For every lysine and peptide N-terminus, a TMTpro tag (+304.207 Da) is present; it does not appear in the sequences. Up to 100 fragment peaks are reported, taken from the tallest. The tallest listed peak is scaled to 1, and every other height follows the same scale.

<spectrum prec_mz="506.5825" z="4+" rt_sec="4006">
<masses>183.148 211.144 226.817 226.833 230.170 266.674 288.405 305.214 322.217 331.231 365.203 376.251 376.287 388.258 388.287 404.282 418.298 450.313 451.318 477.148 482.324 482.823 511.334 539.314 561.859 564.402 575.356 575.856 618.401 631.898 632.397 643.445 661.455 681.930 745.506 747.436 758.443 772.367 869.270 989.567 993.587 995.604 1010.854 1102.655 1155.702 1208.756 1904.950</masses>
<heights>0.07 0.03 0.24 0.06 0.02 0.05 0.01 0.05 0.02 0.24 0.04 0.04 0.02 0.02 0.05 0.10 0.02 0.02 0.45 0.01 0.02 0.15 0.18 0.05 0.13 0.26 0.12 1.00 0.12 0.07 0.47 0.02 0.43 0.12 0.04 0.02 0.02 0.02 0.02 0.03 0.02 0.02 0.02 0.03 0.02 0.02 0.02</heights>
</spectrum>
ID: VQKGELVPLK
Reliability: very high
Modifications: only the fixed ones | Calculated monoisotopic mass: 2022.3023 Da | Mass error: -0.7 ppm | Matched intensity: 72% | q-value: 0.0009 | From protein: EF-hand domain-containing protein (Bd2723, Q6MJP7) | Location: 322-331 | Taxon: Bdellovibrio bacteriovorus
Peak identities: {"183.148": "int. PL-CO", "211.144": "int. PL", "305.214": "tag ion", "331.231": "y3²⁺", "376.287": "a1", "404.282": "b1", "451.318": "y1", "482.823": "b3²⁺", "511.334": "b4²⁺", "564.402": "y2", "575.856": "b5²⁺", "632.397": "b6²⁺", "643.445": "y3-H2O", "661.455": "y3", "681.930": "b7²⁺"}

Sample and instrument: The biological material was derived from Bdellovibrio bacteriovorus HD100. The sample was digested using trypsin. The mass spectrometer used for acquisition was Orbitrap Fusion Lumos.